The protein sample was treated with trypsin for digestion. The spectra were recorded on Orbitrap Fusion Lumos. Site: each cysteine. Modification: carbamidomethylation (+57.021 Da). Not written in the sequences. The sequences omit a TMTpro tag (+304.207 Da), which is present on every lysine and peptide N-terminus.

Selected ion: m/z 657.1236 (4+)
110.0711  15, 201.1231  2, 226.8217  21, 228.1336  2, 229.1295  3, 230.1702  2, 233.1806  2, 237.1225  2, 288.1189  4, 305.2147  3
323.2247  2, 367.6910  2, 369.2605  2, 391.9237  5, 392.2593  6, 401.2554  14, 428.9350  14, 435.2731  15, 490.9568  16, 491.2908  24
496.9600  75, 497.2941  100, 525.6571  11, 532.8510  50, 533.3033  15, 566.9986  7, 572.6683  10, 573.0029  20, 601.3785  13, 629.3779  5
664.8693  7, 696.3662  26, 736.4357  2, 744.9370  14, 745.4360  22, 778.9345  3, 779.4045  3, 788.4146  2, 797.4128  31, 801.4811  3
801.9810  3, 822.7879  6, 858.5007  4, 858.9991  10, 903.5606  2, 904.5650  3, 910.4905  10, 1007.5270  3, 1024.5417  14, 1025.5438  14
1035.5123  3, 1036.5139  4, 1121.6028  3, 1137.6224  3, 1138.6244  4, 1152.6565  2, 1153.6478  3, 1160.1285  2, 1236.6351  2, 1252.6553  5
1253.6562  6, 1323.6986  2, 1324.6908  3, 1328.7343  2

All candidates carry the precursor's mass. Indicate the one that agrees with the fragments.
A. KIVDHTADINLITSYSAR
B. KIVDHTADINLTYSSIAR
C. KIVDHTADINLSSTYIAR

Candidate B, KIVDHTADINLTYSSIAR.

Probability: 99%
Annotation: immonium H at 110.07 | int(SI) at 201.12 | int(IN) at 228.13 | y2-NH3 at 229.13 | int(TAD) at 288.12 | cleaved tag at 305.21 | b1^2 at 369.26 | b5^3 at 401.26 | b8^3 at 496.96 | b8^3 13C at 497.29 | b4^2 at 532.85 | y5 at 533.30 | b10^3 at 572.67 | b10^3 13C at 573.00 | b5^2 at 601.38 | y6 at 696.37 | b8^2 at 744.94 | b8^2 13C at 745.44 | y7-H2O at 779.40 | y7 at 797.41 | b9^2 at 801.48 | b9^2 13C at 801.98 | b10^2 at 858.50 | y8 at 910.49 | y9 at 1024.54 | y9 13C at 1025.54 | y10 at 1137.62 | y11 at 1252.66 | y11 13C at 1253.66 | y12 at 1323.70 | y12 13C at 1324.69